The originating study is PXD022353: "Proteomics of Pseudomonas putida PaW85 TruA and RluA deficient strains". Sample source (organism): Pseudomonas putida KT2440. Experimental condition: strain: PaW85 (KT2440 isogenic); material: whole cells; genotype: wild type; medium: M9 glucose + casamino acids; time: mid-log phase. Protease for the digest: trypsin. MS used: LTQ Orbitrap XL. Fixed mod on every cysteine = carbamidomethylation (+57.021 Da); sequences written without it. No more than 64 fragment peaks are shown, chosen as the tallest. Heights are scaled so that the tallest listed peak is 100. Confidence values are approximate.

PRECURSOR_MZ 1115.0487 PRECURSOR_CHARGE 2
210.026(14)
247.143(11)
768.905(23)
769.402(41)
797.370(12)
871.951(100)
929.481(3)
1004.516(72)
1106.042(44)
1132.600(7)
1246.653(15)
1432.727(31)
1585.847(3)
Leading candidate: ELEDPNVWNKPEYAQALGR - fairly confident
Mods: none
Monoisotopic mass: 2228.0862 Da
Precursor error: -1.5 ppm
Intensity explained: 76%
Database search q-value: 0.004
Protein: Peptide chain release factor 2 (prfB, A0A140FW22)
Position in protein: 39-57
Species: Pseudomonas putida
Neutral mass: 2228.083 Da
Stretches of unproven order: E1-E3, P5-V7, P11-R19
Peak identities: 1004.516: y9, 1132.600: y10, 1246.653: y11, 1432.727: y12, 871.951: y15++, 929.481: y16++, 797.370: b7, 1106.042: parent-H2O++